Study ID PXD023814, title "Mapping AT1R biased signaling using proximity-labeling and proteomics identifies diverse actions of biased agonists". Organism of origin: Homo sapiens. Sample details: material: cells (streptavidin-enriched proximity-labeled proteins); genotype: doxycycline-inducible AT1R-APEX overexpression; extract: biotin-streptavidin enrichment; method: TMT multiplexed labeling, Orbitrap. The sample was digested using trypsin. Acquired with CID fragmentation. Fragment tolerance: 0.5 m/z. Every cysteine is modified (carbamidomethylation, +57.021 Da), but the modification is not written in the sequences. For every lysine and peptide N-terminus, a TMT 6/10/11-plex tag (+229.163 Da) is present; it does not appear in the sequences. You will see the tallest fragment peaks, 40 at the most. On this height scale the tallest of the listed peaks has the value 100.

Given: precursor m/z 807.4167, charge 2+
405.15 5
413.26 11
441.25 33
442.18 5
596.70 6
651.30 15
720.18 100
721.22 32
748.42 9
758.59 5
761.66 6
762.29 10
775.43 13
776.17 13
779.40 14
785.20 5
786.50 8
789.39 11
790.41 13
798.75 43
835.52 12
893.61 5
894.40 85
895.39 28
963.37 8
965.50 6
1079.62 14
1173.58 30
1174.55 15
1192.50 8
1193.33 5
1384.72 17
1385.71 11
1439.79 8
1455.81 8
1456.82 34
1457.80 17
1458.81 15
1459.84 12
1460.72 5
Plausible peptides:
#1 PNPLQDANLCSR: 99%
Modifications: only the fixed ones
Monoisotopic mass: 1612.8194 Da
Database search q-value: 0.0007
From protein: ATP-binding cassette sub-family C member 4 (ABCC4, O15439)
Residues: 10-21
Protein's organism: Homo sapiens
Precursor neutral mass: 1612.819 Da
Identified fragments:
y6: 720.18
b6: 894.40
parent-H2O^2: 798.75
b2: 441.25
y6+i: 721.22
y10: 1173.58
b6+i: 895.39
b4: 651.30
b8: 1079.62
b5: 779.40
y7: 835.52
a2: 413.26
b5-NH3: 762.29
b9: 1192.50
y8: 963.37
b11: 1439.79
b7: 965.50
b5-H2O: 761.66
y3-NH3: 405.15
b2+i: 442.18
b9+i: 1193.33